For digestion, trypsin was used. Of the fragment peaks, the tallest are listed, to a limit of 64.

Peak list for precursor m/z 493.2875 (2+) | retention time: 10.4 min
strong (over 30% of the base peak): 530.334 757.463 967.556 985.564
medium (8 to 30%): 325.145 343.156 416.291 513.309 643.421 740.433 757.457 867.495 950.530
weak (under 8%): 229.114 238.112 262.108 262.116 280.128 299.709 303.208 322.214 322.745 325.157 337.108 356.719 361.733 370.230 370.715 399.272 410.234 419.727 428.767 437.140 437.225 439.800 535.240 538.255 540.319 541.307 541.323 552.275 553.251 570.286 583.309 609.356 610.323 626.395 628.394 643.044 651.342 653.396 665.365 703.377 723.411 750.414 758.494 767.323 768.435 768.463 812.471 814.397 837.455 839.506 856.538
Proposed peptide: EVNLNIKR 99%
PTMs: none
Formula: C42H76N14O13
Theoretical neutral mass: 984.5716 Da
Precursor error: -11.3 ppm
Matched intensity: 64%
Bond coverage: 6 of 7
Stretches of unproven order: K7-R8
Peak labels: [(229.114, "b2"), (303.208, "y2"), (322.214, "y5(2+)"), (325.145, "b3-H2O"), (343.156, "b3"), (370.715, "y6-NH3(2+)"), (399.272, "y3-NH3"), (416.291, "y3"), (428.767, "y7(2+)"), (513.309, "y4-NH3"), (530.334, "y4"), (552.275, "b5-H2O"), (553.251, "b5-NH3"), (570.286, "b5"), (626.395, "y5-NH3"), (643.421, "y5"), (665.365, "b6-H2O"), (740.433, "y6-NH3"), (757.463, "y6"), (839.506, "y7-NH3"), (856.538, "y7"), (985.564, "precursor")]